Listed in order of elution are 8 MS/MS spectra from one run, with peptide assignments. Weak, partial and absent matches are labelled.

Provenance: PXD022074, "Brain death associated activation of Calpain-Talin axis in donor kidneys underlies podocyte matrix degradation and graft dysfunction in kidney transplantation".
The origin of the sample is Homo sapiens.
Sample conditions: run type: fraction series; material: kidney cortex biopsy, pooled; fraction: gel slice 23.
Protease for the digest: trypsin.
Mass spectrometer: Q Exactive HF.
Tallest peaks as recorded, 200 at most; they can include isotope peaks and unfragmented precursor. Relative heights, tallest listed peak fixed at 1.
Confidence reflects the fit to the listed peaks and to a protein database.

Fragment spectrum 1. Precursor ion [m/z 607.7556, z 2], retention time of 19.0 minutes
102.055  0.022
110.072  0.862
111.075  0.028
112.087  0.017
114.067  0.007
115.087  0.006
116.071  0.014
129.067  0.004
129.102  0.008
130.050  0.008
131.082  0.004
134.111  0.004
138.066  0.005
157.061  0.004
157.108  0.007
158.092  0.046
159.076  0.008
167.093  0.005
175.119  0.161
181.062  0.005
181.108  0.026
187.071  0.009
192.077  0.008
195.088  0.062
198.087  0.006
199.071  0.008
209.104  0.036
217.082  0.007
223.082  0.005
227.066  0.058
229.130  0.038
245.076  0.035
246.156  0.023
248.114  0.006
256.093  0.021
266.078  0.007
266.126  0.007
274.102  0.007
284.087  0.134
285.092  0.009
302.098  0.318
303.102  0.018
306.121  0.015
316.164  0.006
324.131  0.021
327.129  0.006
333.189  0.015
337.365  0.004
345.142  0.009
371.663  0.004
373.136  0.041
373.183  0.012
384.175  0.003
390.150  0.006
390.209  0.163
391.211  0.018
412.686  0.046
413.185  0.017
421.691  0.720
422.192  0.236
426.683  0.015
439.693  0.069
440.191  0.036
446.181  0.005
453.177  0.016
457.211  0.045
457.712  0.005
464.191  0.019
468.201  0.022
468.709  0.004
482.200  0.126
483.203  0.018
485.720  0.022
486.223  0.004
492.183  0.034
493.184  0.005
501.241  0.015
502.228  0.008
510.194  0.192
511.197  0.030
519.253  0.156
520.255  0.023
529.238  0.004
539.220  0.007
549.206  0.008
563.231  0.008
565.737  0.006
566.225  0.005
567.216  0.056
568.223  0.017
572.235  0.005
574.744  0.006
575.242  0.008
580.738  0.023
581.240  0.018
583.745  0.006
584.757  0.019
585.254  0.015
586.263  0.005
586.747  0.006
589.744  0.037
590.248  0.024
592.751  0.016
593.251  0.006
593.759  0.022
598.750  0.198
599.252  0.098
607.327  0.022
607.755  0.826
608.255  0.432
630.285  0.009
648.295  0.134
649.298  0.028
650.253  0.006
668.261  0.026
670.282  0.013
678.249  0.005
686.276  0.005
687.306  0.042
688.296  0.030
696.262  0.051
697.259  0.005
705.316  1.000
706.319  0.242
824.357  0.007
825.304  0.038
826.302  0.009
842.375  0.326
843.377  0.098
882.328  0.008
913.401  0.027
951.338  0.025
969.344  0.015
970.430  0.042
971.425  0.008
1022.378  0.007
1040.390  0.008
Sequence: ES(fo)GAHC(cam)PLC(cam)R (low) or (fo)-ESGAHC(cam)PLC(cam)R (very low)
Organism: Homo sapiens
Precursor neutral mass: 1213.497 Da
Marked peaks, taking the likeliest candidate: 175.119 y1, 705.316 y5, 842.375 y6, 421.691 y6^2, 457.211 y7^2, 970.430 y8, 485.720 y8^2, 245.076 b2, 302.098 b3, 373.136 b4, 510.194 b5, 1040.390 b9, 157.108 y1-H2O, 158.092 y1-NH3, 688.296 y5-NH3, 227.066 b2-H2O, 284.087 b3-H2O, 492.183 b5-H2O, 1022.378 b9-H2O, 102.055 a1, 217.082 a2, 274.102 a3, 345.142 a4, 482.200 a5, 598.750 precursor-H2O^2, 607.755 precursor^2, 129.067 GA internal, 181.108 AH-CO internal, 209.104 AH internal, 266.126 GAH internal, 110.072 H immonium, 112.087 R-NH3 immonium, 111.075 H immonium M+1, 285.092 b3-H2O M+1, 303.102 b3 M+1, 422.192 y6^2 M+1, 457.712 y7^2 M+1, 483.203 a5 M+1, 486.223 y8^2 M+1, 493.184 b5-H2O M+1, 511.197 b5 M+1, 599.252 precursor-H2O^2 M+1, 608.255 precursor^2 M+1, 706.319 y5 M+1, 843.377 y6 M+1, 971.425 y8 M+1

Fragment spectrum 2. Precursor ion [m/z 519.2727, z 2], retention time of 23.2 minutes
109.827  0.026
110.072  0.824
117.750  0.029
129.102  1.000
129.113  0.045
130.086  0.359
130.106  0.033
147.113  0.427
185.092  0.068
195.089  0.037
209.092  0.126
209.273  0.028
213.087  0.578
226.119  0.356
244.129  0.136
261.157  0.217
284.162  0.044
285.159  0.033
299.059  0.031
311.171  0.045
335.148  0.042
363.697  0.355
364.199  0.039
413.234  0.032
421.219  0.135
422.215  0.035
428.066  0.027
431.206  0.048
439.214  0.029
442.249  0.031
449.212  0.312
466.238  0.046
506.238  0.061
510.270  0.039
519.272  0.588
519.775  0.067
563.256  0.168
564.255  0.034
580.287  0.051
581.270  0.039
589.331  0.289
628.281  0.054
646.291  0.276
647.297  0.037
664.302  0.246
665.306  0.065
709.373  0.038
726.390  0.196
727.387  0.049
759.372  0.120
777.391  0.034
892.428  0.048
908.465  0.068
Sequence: (+26)-EGVHGGTLNK (high)
PTMs: an acetaldehyde adduct on the N-terminus
Explained intensity: 85%
Backbone bonds with an ion: 8 of 9
Organism: Homo sapiens
Precursor neutral mass: 1036.531 Da
Marked peaks: 147.113 y1, 261.157 y2, 589.331 y6, 726.390 y7, 363.697 y7^2, 413.234 y8^2, 213.087 b2, 449.212 b4, 506.238 b5, 563.256 b6, 664.302 b7, 777.391 b8, 129.102 y1-H2O, 130.086 y1-NH3, 244.129 y2-NH3, 709.373 y7-NH3, 431.206 b4-H2O, 646.291 b7-H2O, 759.372 b8-H2O, 185.092 a2, 284.162 a3, 421.219 a4, 510.270 precursor-H2O^2, 519.272 precursor^2, 195.089 HG internal, 110.072 H immonium, 130.106 y1-H2O M+1, 364.199 y7^2 M+1, 519.775 precursor^2 M+1, 564.255 b6 M+1, 647.297 b7-H2O M+1, 665.306 b7 M+1, 727.387 y7 M+1

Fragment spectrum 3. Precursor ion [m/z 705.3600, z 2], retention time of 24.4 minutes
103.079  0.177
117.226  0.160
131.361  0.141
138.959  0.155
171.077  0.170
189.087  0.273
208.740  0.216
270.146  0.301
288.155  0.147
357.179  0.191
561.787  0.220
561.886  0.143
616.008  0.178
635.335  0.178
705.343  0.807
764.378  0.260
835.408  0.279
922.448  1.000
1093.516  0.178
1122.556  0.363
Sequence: STVSLSAESGKSEK (high)
PTMs: none
Formula: C57H100N16O25
Explained intensity: 61%
Backbone bonds with an ion: 6 of 13
Organism: Homo sapiens
Precursor neutral mass: 1408.705 Da
Termini: one end was not made by the enzyme
Marked peaks: 635.335 y6, 764.378 y7, 835.408 y8, 922.448 y9, 1122.556 y11, 561.787 y11^2, 189.087 b2, 288.155 b3, 171.077 b2-H2O, 270.146 b3-H2O, 357.179 b4-H2O

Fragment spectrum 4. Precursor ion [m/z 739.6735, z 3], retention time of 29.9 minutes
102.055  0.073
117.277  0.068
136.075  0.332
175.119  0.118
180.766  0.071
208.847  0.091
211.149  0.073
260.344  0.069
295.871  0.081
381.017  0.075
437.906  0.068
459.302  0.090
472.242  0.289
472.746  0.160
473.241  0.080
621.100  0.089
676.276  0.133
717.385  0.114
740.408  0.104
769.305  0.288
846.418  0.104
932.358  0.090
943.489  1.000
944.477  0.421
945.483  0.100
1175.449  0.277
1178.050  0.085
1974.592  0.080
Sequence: SSE(me)HENAYENVPEEEGKVR (very low) or SSEHE(me)NAYENVPEEEGKVR (very low)
Precursor neutral mass: 2215.999 Da
Marked peaks, taking the likeliest candidate: 175.119 y1, 459.302 y4, 717.385 y6, 846.418 y7, 943.489 y8, 472.242 y8^2, 769.305 b7, 932.358 b8, 1175.449 b10, 102.055 E immonium, 136.075 Y immonium, 472.746 y8^2 M+1

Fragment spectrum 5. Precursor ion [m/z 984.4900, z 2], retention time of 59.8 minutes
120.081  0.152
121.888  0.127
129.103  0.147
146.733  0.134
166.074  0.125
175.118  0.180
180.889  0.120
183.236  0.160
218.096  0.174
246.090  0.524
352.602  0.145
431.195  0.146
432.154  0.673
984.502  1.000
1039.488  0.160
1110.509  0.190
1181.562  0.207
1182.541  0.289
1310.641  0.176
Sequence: NMGEILKAAGC(cam)DFTNVVK at M+1 (high)
PTMs: carbamidomethylation on C11
Formula: C84H139N23O27S2
Explained intensity: 45%
Backbone bonds with an ion: 4 of 17
Organism: Homo sapiens
Precursor neutral mass: 1966.965 Da (M+1 peak)
Marked peaks: 1039.488 y9, 1181.562 y11, 246.090 b2, 432.154 b4, 129.103 y1-H2O, 218.096 a2, 431.195 MGEI internal, 120.081 F immonium

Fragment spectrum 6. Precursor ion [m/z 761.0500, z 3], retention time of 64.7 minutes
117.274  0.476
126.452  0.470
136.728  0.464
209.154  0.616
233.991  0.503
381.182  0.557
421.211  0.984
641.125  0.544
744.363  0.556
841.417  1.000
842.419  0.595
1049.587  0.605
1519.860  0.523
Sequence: EWKLWEPLVEEPPADQWK at M+1 (low)
Precursor neutral mass: 2280.128 Da (M+1 peak)
Marked peaks: 744.363 y6, 841.417 y7, 421.211 y7^2, 842.419 y7 M+1

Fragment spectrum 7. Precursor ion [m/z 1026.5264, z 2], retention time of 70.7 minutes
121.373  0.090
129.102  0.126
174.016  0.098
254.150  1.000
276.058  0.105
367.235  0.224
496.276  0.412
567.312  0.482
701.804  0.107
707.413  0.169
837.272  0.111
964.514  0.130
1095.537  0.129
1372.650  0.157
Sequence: (+26)-LNLEAINYMAADGDFKIK (low)
Precursor neutral mass: 2051.038 Da
Marked peaks: 707.413 y6, 964.514 y9, 1095.537 y10, 1372.650 y12, 254.150 b2, 367.235 b3, 496.276 b4, 567.312 b5, 129.102 y1-H2O

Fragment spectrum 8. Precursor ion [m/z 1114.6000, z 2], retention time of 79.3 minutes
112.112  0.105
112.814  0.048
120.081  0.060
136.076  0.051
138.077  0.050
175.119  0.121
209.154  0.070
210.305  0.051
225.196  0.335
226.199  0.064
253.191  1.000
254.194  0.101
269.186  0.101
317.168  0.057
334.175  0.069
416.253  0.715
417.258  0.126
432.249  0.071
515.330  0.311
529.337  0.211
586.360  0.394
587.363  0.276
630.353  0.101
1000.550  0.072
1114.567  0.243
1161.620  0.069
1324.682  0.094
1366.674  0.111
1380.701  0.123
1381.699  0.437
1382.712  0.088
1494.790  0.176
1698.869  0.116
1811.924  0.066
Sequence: SAAAPTVTSVRGTSAHFGIQLR at M+1 (low)
Precursor neutral mass: 2227.185 Da (M+1 peak)
Marked peaks: 175.119 y1, 416.253 y3, 529.337 y4, 586.360 y5, 1494.790 b16, 1698.869 b18, 1811.924 b19, 120.081 F immonium, 417.258 y3 M+1, 587.363 y5 M+1